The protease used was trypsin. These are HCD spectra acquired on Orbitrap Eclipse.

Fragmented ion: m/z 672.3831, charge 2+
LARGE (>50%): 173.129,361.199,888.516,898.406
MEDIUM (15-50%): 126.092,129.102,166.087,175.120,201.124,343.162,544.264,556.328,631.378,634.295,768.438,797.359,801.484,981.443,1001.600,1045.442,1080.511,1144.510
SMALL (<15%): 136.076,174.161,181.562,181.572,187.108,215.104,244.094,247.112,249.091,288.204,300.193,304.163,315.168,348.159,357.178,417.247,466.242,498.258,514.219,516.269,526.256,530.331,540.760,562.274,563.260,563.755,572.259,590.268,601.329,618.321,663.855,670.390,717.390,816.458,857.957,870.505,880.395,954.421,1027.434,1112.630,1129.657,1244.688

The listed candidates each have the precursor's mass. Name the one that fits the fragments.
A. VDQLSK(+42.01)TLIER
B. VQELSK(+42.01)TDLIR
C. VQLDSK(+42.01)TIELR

A: VDQLSK(+42.01)TLIER. For the b and y ions, the match counts are 12 for A, 4 for B and 8 for C.

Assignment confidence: firm
Fragment ions: imm. K(ac)-NH3 at 126.092; y1 at 175.120; a2 at 187.108; b2 at 215.104; y2 at 304.163; a3 at 315.168; b3 at 343.162; internal-DQL at 357.178; y3 at 417.247; b5-NH3 at 526.256; y4 at 530.331; y9-H2O^2 at 556.328; y5 at 631.378; y6 at 801.484; y7-H2O at 870.505; y7 at 888.516; y8 at 1001.600; y9-NH3 at 1112.630; y9 at 1129.657; y10 at 1244.688